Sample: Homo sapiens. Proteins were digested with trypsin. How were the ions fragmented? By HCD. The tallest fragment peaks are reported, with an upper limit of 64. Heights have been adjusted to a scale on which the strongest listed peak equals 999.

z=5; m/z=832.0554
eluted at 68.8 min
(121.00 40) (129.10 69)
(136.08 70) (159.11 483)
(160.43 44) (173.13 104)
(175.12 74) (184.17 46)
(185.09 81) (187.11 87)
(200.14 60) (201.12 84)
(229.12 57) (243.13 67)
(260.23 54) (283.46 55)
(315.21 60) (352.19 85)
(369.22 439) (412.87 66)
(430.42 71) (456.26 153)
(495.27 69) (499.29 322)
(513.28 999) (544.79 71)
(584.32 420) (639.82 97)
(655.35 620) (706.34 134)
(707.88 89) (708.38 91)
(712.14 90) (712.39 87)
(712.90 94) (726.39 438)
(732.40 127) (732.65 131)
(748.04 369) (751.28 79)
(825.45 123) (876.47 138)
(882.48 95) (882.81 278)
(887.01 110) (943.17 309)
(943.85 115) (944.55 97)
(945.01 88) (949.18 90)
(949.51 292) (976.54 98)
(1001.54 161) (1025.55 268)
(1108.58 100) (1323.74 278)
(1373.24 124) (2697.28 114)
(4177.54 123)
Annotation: y1 +R 175.12, y3 +PP 369.22, y4 +S 456.26, y5 +G 513.28, y6 +A 584.32, y7 +A 655.35, y8 +A 726.39, y9 +V 825.45, b2 +SV 187.11, y3-NH3 352.19, y5-H2O 495.27, y8-H2O 708.38, a2 159.11, internal-VT-CO 173.13, internal-PS 185.09, internal-VT 201.12, Imm-Y 136.08
Candidates, best first:
  SVPSPMTFLLLVKGQQADLARYSVTQVTVEAVAAAGSPPR via the M+1 peak, probability 90%
Modifications: none
Chemical formula: C185H304N50O56S
Monoisotopic mass: 4154.2198 Da
Share of listed intensity explained: 46%
Taxon: Homo sapiens
Measured neutral mass: 4155.241 Da (M+1 peak)